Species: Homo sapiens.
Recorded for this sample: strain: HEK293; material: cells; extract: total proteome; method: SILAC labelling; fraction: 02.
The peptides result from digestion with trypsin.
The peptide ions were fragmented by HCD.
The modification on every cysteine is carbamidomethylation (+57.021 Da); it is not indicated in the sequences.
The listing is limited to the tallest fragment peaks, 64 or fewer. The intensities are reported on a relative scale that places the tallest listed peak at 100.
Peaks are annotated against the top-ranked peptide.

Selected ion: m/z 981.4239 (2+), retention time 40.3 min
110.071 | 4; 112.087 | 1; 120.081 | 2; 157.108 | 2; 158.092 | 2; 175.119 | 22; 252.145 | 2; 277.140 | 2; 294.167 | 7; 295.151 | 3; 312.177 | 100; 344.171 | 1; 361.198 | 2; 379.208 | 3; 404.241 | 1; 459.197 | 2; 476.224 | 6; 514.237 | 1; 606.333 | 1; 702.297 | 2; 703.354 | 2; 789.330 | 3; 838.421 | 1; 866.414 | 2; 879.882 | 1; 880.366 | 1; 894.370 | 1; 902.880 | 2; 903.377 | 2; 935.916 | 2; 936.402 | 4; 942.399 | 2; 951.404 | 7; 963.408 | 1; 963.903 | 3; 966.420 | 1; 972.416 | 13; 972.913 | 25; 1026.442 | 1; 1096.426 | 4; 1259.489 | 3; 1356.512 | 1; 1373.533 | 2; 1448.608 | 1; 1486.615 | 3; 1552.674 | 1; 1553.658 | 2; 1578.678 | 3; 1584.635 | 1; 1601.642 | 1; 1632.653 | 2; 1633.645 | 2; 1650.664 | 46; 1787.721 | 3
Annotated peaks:
y1 +R 175.119
y2 +H 312.177
y4 +SD 514.237
y6 +GM 702.297
y7 +S 789.330
y8 +F 936.402
y9 +C 1096.426
y10 +Y 1259.489
y11 +N 1373.533
y12 +L 1486.615
y13 +D 1601.642
b3 +FGR 361.198
b4 +D 476.224
b6 +LN 703.354
b7 +Y 866.414
b8 +C 1026.442
b12 1448.608
b14 +SD 1650.664
b15 +H 1787.721
b15^2+ 894.370
y1-H2O 157.108
y1-NH3 158.092
y2-H2O 294.167
y2-NH3 295.151
y11-NH3 1356.512
b3-NH3 344.171
b4-NH3 459.197
b14-H2O 1632.653
b14-NH3 1633.645
a7 838.421
precursor-H2O^2+ 972.416
precursor-NH3^2+ 972.913
imm H 110.071
imm R-NH3 112.087
imm F 120.081
Leading candidate: FGRDLNYCFSGMSDHR
Certainty: 0.99
Mods: only the fixed ones; Chemical formula: C83H120N26O26S2; Calculated mass: 1960.8309 Da; Bonds covered: 11 of 15; Order not shown by the fragments: F1-R3, G11-M12, S13-D14